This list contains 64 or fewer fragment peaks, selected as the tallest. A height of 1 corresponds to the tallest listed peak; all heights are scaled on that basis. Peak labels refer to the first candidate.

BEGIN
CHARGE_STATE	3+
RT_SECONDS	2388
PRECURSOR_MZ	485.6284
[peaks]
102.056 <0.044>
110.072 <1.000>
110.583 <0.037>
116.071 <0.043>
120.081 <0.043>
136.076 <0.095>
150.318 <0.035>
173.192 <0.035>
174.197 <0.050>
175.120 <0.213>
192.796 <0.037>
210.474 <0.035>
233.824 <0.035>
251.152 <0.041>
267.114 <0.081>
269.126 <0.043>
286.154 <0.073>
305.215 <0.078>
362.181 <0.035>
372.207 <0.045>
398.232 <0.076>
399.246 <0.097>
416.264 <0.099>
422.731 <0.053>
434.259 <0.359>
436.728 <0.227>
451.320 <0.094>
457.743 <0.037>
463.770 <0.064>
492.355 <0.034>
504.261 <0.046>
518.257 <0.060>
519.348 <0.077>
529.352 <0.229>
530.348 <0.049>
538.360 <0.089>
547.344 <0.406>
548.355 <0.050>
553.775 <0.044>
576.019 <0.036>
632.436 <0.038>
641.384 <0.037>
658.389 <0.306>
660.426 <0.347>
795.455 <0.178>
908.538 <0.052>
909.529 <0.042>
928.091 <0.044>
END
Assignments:
m/z 175.120: y1 +R
m/z 416.264: y3 +IQ
m/z 529.352: y4 +I
m/z 658.389: y5 +E
m/z 795.455: y6 +H
m/z 398.232: y6^2+
m/z 908.538: y7 +L
m/z 434.259: b1 +(+304.21)-E
m/z 547.344: b2 +L
m/z 660.426: b3 +L
m/z 399.246: b4^2+ +H
m/z 463.770: b5^2+ +E
m/z 286.154: y2-NH3
m/z 519.348: a2
m/z 632.436: a3
m/z 251.152: int(LH)
m/z 102.056: imm. E
m/z 110.072: imm. H
m/z 305.215: whole tag
Best match: (+304.21)-ELLHEIIQR
Probability correct: 99%
Mods: a TMTpro tag on the N-terminus
Formula: C59[13C]7H112N16[15N]2O18
Calculated mass: 1453.8578 Da
Precursor mass error: +3.9 ppm
Intensity explained: 70%
Protein match: Tumor necrosis factor alpha-induced protein 8 (Tnfaip8, Q921Z5)
Protein's organism: Mus musculus
Measured neutral mass: 1453.863 Da

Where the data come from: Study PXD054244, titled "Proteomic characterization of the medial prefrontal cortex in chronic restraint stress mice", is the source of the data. The origin of the sample is Mus musculus. Sample conditions: material: medial prefrontal cortex. The digest was prepared with trypsin. The instrument used was Orbitrap Fusion Lumos.